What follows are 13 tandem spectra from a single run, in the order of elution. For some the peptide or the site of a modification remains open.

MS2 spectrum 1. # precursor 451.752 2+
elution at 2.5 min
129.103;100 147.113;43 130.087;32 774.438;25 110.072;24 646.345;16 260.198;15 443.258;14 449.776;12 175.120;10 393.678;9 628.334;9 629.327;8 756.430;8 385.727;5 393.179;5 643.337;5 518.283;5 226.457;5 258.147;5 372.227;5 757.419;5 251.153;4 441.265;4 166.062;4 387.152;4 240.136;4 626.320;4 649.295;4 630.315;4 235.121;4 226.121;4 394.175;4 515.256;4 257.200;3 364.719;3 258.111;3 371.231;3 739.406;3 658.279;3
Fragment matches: none
Plausible peptides: not identified

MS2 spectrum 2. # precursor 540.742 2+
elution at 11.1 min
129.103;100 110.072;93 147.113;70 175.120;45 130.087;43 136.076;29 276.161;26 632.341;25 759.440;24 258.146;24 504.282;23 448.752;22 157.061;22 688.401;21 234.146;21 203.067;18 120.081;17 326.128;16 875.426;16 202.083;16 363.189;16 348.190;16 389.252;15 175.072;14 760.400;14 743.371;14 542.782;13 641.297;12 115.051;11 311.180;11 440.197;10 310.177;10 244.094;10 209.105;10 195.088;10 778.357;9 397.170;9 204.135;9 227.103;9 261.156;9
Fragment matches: none
Plausible peptides: none found

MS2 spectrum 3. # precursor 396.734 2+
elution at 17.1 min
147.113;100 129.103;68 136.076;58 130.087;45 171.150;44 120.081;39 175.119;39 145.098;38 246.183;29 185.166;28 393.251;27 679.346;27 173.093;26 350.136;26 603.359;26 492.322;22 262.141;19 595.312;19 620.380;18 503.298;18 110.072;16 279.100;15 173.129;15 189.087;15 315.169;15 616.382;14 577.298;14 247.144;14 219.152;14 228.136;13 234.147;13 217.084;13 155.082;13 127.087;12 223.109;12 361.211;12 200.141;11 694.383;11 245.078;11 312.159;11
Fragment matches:
imm. F 120.081
y_1-H2O 129.103
y_1-NH3 130.087
a_2 145.098
y_1 147.113
b_2-H2O 155.082
b_2 173.093
int QV-CO 200.141
int VF-CO 219.152
int QV 228.136
y_2 246.183
int VF 247.144
y_3 393.251
y_4 492.322
y_5-NH3 603.359
y_5 620.380
Plausible peptides:
1. ATQVFVK 0.95
Modified residues: none; Cleavages seen: 5 of 6

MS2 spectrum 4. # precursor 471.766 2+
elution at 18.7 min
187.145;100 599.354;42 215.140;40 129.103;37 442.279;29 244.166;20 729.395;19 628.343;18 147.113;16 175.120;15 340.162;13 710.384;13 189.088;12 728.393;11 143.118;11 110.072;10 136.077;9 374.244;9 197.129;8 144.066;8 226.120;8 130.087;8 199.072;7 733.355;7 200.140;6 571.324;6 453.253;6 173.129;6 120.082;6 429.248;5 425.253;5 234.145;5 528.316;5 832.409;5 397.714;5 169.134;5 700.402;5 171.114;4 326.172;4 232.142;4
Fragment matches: none
Plausible peptides: unassigned

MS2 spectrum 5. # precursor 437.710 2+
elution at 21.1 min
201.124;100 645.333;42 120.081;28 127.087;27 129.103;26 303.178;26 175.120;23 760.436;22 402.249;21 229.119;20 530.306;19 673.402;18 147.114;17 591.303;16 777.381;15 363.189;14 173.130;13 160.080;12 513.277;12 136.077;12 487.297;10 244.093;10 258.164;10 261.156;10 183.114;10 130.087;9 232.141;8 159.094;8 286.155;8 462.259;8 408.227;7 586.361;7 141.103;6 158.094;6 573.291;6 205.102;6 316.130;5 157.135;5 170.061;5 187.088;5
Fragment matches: none
Plausible peptides: no peptide assigned

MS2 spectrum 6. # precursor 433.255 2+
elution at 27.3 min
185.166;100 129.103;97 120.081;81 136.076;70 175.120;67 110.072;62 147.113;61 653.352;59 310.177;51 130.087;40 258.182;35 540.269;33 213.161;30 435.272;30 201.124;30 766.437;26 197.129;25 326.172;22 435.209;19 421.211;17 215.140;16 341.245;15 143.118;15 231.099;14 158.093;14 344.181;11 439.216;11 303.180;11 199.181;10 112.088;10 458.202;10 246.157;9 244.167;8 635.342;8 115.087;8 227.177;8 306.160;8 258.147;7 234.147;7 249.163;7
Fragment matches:
y_1-H2O 129.103
y_1-NH3 130.087
imm. Y 136.076
y_1 147.113
a_2 185.166
int LT-H2O 197.129
int LL-CO 199.181
b_2 213.161
int LT 215.140
int LL 227.177
int TE 231.099
y_2 310.177
int LTE-H2O 326.172
int LTE 344.181
y_3-H2O 421.211
y_3 439.216
y_4 540.269
y_5-H2O 635.342
y_5 653.352
y_6 766.437
Plausible peptides:
1. VLLTEYK 0.95
Modified residues: none; Cleavages seen: 6 of 6

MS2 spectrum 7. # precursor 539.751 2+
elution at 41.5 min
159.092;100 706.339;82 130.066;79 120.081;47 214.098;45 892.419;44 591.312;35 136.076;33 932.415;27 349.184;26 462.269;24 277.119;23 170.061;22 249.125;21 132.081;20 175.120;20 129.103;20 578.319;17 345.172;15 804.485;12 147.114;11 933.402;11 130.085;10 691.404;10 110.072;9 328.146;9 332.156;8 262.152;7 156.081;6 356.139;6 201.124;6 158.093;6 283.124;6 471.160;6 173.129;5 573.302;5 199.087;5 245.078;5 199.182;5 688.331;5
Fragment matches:
y_1-NH3 158.093
imm. W 159.092
int IS-CO 173.129
y_1 175.120
int IS 201.124
int DE 245.078
y_2 262.152
y_3-NH3 332.156
a_2 345.172
y_3 349.184
y_4 462.269
y_5-H2O 573.302
y_5 591.312
y_6-H2O 688.331
y_6 706.339
y_7 892.419
Plausible peptides:
1. WWDEISSR 0.99
Modified residues: none; Cleavages seen: 7 of 7

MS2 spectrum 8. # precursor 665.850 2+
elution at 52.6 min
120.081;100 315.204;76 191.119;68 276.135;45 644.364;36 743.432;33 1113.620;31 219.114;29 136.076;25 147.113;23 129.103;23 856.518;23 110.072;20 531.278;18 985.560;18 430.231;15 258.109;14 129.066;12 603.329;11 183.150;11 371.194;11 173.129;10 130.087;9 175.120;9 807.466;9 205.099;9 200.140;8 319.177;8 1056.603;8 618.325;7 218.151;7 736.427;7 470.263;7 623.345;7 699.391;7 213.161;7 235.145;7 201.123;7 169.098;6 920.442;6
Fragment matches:
y_1-H2O 129.103
y_1-NH3 130.087
y_1 147.113
a_2 173.129
b_2 201.123
y_8 920.442
Plausible peptides:
1. TVPLEIMVDGEK 0.65
Likely interfering peptide: AFGAELVLTDPAK, charge 2, m/z 666.36; its peaks: y_2 218.151, b_2 219.114, b_3 276.135, y_3 315.204, y_4 430.231, y_5 531.278, y_6 644.364, y_7 743.432, y_8 856.518, y_9 985.560, y_11 1113.620

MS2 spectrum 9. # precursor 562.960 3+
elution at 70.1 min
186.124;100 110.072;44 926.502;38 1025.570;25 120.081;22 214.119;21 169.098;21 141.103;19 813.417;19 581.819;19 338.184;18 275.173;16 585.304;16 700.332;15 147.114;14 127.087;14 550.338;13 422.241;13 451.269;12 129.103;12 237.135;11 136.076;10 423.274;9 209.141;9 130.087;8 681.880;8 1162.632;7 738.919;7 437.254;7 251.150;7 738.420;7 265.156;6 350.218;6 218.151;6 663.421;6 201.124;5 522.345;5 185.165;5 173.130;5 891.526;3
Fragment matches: none
Plausible peptides: no reliable match
A peptide near this m/z would explain some peaks: NVISLHVLLDYFGAK, charge 3, m/z 563.65; its peaks: y_1 147.114, b_2 214.119, y_2 218.151, y_3 275.173, y_4 422.241, y_5 585.304, y_6 700.332, y_7 813.417, y_8 926.502, y_9 1025.570, y_10 1162.632

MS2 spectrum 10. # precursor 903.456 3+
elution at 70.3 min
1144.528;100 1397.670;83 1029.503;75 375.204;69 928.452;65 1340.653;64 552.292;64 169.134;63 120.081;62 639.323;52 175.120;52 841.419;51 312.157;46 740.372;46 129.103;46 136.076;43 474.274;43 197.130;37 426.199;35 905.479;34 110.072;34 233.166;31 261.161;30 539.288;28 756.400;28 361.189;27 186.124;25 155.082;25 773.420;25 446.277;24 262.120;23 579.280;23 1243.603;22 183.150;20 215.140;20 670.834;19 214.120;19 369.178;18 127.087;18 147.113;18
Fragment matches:
imm. H 110.072
imm. F 120.081
int GP-CO 127.087
int GP 155.082
y_1 175.120
a_2 233.166
b_2 261.161
b_3 375.204
int PVDN 426.199
a_4 446.277
b_4 474.274
y_12++ 670.834
y_6 740.372
b_7-NH3 756.400
b_7 773.420
y_7 841.419
y_8 928.452
y_9 1029.503
y_10 1144.528
y_11 1243.603
y_12 1340.653
y_13 1397.670
Plausible peptides:
1. IFNVLGEPVDNLGPVDTSTMSPIHR 0.90
Modified residues: none; Cleavages seen: 13 of 24

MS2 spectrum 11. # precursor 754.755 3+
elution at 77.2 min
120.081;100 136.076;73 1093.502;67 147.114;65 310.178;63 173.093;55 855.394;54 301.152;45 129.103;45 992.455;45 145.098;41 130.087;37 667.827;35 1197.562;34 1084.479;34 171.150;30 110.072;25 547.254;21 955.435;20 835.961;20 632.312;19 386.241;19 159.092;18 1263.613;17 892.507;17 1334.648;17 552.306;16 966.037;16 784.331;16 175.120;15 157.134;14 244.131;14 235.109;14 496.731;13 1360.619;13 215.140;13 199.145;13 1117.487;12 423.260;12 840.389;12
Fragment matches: none
Plausible peptides: no reliable match

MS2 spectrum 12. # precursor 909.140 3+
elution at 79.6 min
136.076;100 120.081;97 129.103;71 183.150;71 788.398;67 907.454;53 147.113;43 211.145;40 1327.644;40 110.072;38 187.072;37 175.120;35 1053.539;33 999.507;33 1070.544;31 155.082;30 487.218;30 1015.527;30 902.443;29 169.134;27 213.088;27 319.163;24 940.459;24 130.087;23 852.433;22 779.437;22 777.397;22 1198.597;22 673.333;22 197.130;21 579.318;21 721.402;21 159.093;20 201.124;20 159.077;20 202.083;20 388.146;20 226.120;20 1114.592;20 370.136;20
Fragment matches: none
Plausible peptides: unidentified

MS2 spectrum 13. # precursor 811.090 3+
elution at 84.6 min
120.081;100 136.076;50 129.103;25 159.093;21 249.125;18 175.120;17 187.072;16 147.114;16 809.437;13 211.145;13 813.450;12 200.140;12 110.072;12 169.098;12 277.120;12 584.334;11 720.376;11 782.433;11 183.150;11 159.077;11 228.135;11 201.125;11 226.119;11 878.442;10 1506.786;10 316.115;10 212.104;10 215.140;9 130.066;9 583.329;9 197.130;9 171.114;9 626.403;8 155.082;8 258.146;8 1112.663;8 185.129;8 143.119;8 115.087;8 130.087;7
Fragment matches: none
Plausible peptides: unidentified

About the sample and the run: The peptides come from proteins digested with trypsin. Fragmented by HCD.